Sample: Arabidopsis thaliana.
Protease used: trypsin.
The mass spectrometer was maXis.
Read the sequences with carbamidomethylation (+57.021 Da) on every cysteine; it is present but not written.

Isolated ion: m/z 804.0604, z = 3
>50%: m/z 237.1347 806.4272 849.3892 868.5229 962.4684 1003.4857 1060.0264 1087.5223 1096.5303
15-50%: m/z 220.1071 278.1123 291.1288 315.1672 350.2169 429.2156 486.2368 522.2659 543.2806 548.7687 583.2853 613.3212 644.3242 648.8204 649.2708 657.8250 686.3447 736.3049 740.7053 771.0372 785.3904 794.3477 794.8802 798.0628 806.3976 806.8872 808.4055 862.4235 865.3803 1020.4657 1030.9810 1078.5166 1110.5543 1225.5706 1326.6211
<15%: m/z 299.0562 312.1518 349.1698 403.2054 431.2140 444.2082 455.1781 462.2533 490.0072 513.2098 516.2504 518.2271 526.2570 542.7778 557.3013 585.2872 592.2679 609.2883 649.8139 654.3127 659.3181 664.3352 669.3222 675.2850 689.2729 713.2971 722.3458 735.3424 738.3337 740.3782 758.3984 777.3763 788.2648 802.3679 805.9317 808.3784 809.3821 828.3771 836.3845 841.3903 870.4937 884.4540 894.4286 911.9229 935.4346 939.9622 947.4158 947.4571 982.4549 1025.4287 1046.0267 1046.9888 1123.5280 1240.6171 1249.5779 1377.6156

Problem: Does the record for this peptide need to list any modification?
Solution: No modifications to list.

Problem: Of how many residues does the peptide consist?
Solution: A total of 21 residues.

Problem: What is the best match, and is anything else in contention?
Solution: VHLGDTPHNLTEPDFEYLGQK
How sure: 0.99

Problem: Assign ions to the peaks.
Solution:
y7	884.4540
y9	1096.5303
y9^2	548.7687
y10	1225.5706
y11	1326.6211
y13^2	777.3763
y15^2	894.4286
y18^2	1030.9810
y19^2	1087.5223
y20^3	771.0372
b2	237.1347
b3	350.2169
b5	522.2659
b8^2	429.2156
b9^2	486.2368
b10^2	542.7778
b12^2	657.8250
y3-17	315.1672
y8-17	982.4549
y9-18	1078.5166
b12-18^2	648.8204
b20-18^2	1123.5280
precursor-18^3	798.0628